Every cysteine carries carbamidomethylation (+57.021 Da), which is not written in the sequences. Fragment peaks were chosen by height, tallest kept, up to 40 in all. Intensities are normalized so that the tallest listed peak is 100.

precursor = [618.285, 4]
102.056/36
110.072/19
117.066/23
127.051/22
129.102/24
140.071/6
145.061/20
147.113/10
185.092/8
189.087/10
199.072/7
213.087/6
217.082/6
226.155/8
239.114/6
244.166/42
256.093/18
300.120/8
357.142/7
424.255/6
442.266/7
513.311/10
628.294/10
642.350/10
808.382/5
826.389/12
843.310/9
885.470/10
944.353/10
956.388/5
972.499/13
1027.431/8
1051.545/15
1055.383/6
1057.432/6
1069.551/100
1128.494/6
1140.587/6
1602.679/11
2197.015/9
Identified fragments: 102.056 [imm(E)], 110.072 [imm(H)], 117.066 [a2], 127.051 [b2-H2O], 129.102 [y1-H2O], 145.061 [b2], 147.113 [y1], 185.092 [PS internal], 189.087 [SE-CO internal], 199.072 [SE-H2O internal], 217.082 [SE internal], 226.155 [y2-H2O], 239.114 [TH internal], 244.166 [y2], 256.093 [b3-H2O], 300.120 [PSD internal], 357.142 [b4-H2O], 424.255 [y4-H2O], 442.266 [y4], 628.294 [PSDKEA internal], 642.350 [y6], 885.470 [y8], 972.499 [y9], 1051.545 [y10-H2O], 1069.551 [y10], 1140.587 [y11], 2197.015 [y21]
Leading candidate: GSETGSETHESDLAPSDKEAPTPK, fairly high
Chemical formula: C101H160N28O44
Calculated monoisotopic mass: 2469.1143 Da
Bonds covered: 10 of 23
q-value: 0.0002
Protein match: Protein PRRC2A (PRRC2A, P48634)
Protein positions: 1105-1128
Species: Homo sapiens

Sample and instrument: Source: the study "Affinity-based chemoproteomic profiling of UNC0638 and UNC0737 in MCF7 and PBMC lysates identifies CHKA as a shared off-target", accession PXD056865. The material is from Homo sapiens. Digested with trypsin. Run on Q Exactive. The peak lists were processed by MaxQuant, which moves fragments of known charge to their 1+ m/z.